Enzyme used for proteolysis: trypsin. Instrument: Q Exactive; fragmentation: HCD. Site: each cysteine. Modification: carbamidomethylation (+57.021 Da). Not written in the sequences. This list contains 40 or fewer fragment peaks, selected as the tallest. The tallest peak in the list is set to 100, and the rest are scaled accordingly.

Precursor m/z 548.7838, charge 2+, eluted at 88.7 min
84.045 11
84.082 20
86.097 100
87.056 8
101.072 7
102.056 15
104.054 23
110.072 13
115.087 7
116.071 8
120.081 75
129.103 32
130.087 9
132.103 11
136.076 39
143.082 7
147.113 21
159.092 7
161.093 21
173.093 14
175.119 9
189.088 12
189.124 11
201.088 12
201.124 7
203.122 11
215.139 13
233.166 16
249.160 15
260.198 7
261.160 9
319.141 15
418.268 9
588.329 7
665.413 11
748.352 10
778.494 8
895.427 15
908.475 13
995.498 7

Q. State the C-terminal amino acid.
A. K = lysine.

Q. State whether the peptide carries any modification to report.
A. No, none.

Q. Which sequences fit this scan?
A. {"TSDDFISALK": 0.99}

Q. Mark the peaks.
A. 86.10 -> imm(L/I); 120.08 -> imm(F); 129.10 -> y1-H2O+; 147.11 -> y1+; 161.09 -> a2+; 84.08 -> imm(K-NH3); 233.17 -> int FI-CO; 908.48 -> y8+; 189.09 -> b2+; 130.09 -> y1-NH3+; 261.16 -> int FI; 418.27 -> y4+; 260.20 -> y2+; 995.50 -> y9+; 201.12 -> int IS

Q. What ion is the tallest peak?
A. The ion observed at m/z 86.097 is imm(L/I). It represents the immonium ion of leucine or isoleucine.